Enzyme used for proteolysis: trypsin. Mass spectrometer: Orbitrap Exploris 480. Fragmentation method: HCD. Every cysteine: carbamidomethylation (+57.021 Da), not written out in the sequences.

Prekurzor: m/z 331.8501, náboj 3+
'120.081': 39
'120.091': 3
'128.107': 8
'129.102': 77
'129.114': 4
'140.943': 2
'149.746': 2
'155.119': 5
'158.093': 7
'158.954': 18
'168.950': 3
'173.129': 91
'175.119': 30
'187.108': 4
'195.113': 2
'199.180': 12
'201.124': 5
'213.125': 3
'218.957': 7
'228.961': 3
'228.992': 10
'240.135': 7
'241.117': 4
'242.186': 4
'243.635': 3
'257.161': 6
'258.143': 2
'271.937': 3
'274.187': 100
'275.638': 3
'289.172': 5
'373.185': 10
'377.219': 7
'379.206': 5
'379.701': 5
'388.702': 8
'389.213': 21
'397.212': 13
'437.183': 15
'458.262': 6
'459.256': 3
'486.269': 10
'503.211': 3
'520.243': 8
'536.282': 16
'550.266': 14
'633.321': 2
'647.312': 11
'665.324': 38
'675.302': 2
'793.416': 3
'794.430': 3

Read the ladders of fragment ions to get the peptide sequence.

Precursor at m/z 331.8501 and 3+, hence neutral mass 992.528 Da.

Series: y; read from: C-terminus; start: water plus a proton (19.018):
y1 175.119: +156.101 = R
y2 274.187: +99.068 = V
y3 389.213: +115.026 = D
y4 536.282: +147.069 = F
y5 665.324: +129.042 = E
y6 793.416: +128.092 = K
From: last y ion; to: whole peptide (MH+); difference: 200.12 = a gap, perhaps L/I + S, or T + V

Beginning at a proton (1.007), read the b ions from the N-terminus:
b2 201.124: +200.117 = a gap, perhaps L/I + S, or T + V
b4 458.262: +257.138 = a gap, perhaps E + K, or R + T

These singly charged ions give only part of the sequence: [gap 200.117]KEFDVR.

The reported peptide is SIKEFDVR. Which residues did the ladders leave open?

Gap 200.117 -> SI (200.116)
Calculated mass 992.529 Da; observed 992.528 Da.

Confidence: 99%
What each peak is: 120.081 immonium F | 129.114 immonium R | 158.093 y(1)-NH3 | 173.129 a(2) | 175.119 y(1) | 195.113 y(3)²⁺ | 201.124 b(2) | 240.135 internal-KE-H2O | 242.186 internal-IK | 257.161 y(2)-NH3 | 258.143 internal-KE | 274.187 y(2) | 388.702 y(6)-NH3²⁺ | 389.213 y(3) | 397.212 y(6)²⁺ | 458.262 b(4) | 520.243 internal-KEFD | 536.282 y(4) | 647.312 y(5)-H2O | 665.324 y(5) | 793.416 y(6)